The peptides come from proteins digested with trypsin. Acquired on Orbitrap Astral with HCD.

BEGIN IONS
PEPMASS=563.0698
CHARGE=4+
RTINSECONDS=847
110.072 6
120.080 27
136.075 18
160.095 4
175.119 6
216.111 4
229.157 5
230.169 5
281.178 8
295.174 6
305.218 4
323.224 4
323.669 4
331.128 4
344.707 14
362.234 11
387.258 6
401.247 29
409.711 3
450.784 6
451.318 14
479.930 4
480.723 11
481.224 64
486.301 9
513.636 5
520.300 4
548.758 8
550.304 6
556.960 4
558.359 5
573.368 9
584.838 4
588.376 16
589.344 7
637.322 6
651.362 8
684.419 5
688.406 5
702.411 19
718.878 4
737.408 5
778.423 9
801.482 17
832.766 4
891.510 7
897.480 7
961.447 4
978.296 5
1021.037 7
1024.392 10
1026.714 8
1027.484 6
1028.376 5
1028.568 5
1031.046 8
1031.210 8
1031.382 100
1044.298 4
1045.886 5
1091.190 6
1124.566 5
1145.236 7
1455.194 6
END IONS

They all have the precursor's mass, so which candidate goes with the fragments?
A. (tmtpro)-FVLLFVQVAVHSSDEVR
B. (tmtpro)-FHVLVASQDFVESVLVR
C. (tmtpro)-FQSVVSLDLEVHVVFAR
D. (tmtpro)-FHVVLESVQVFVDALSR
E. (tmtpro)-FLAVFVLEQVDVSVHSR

B fits best.

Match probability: 0.99
Interpreted peaks: Imm-H at 110.072, Imm-F at 120.080, y1 at 175.119, b2²⁺ at 295.174, b3²⁺ at 344.707, b4²⁺ at 401.247, b5²⁺ at 450.784, b6²⁺ at 486.301, y5 at 573.368, b8-H2O²⁺ at 584.838, b2 at 589.344, b9²⁺ at 651.362, b3 at 688.406, y6 at 702.411, b4 at 801.482